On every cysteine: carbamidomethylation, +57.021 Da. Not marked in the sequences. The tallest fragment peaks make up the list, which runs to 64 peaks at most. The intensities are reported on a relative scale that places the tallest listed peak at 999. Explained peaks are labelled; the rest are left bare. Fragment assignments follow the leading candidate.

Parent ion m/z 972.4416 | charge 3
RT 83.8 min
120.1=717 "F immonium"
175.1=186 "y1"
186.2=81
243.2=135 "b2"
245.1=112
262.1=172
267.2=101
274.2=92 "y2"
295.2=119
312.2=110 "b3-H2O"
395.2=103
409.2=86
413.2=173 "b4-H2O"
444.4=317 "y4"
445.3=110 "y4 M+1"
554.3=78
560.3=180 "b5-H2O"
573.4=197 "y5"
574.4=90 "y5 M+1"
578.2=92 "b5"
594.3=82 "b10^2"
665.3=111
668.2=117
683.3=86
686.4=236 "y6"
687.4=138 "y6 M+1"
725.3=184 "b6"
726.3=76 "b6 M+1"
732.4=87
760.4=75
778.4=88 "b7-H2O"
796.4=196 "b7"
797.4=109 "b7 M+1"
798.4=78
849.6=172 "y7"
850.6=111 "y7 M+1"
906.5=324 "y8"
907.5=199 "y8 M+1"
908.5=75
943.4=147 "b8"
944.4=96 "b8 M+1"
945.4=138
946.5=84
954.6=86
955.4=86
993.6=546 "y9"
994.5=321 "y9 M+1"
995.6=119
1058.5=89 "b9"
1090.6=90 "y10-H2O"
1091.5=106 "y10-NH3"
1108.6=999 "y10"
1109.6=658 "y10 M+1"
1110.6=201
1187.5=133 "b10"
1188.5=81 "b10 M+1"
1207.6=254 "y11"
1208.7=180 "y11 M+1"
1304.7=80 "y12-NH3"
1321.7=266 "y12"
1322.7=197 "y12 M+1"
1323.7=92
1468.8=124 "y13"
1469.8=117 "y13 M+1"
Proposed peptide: (ac)-AESTM(ox)M(ox)AFDELFFNVDSGYLEGLVR 0.99
Modifications: acetylation on the N-terminus, oxidation on M5 and oxidation on M6; Chemical formula: C129H191N29O44S2; Error: -0.4 ppm; Intensity explained: 79%; Bonds covered: 19 of 24; Source protein: V-type proton ATPase subunit (A0A913WS58); Taxon: Exaiptasia diaphana; Precursor neutral mass: 2914.303 Da; Residues whose order the peaks leave open: A1-E2, S3-M5, L11-F12, G22-L23

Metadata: Organism of origin: Exaiptasia diaphana. Recorded for this sample: material: host tissue fraction (symbionts removed). Proteolytic enzyme: trypsin. Mass spectrometer: Orbitrap Fusion Lumos. Fragmentation method: HCD. Fragment m/z values are accurate only to about 0.5.